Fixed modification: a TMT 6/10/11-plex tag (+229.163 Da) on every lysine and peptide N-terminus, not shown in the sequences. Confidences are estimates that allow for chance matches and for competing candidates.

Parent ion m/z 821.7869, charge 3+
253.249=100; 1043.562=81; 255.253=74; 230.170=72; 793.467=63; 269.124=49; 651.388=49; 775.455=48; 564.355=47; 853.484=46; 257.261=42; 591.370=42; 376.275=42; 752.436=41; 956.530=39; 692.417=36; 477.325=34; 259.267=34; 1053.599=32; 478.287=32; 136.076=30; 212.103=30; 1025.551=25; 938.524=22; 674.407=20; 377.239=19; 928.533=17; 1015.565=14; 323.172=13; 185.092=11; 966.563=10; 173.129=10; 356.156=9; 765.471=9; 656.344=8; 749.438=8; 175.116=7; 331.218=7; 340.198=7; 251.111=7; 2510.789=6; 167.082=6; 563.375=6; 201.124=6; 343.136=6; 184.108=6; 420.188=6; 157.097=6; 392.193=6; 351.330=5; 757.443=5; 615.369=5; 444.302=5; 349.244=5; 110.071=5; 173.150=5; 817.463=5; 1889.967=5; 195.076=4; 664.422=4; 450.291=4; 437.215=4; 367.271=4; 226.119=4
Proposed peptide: FTLTTYSPNGVSITTSSTK
Confidence: confident, 99%
Elemental formula: C104[13C]8H181N23[15N]2O36
Precursor error: +3.2 ppm
Bond coverage: 15 of 18
Observed mass: 2462.339 Da
Order not fixed by the main ion series: P8-V11
Annotation:
m/z 136.076: imm Y
m/z 157.097: internal GV
m/z 167.082: internal SP-H2O
m/z 173.129: internal SI-CO
m/z 184.108: internal PN-CO
m/z 185.092: internal SP
m/z 201.124: internal SI
m/z 212.103: internal PN
m/z 230.170: cleaved tag
m/z 269.124: internal PNG
m/z 349.244: a1
m/z 356.156: internal SPNG
m/z 376.275: y1
m/z 377.239: b1
m/z 450.291: a2
m/z 477.325: y2
m/z 478.287: b2
m/z 563.375: a3
m/z 564.355: y3
m/z 591.370: b3
m/z 651.388: y4
m/z 664.422: a4
m/z 674.407: b4-H2O
m/z 692.417: b4
m/z 752.436: y5
m/z 765.471: a5
m/z 775.455: b5-H2O
m/z 793.467: b5
m/z 853.484: y6
m/z 928.533: a6
m/z 938.524: b6-H2O
m/z 956.530: b6
m/z 966.563: y7
m/z 1015.565: a7
m/z 1025.551: b7-H2O
m/z 1043.562: b7
m/z 1053.599: y8

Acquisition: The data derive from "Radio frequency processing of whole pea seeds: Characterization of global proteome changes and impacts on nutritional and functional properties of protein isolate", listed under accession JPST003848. Material from Lathyrus oleraceus subsp. oleraceus was analysed. The sample: material: seed protein isolate. For digestion, trypsin was used. The spectra were recorded on Q Exactive.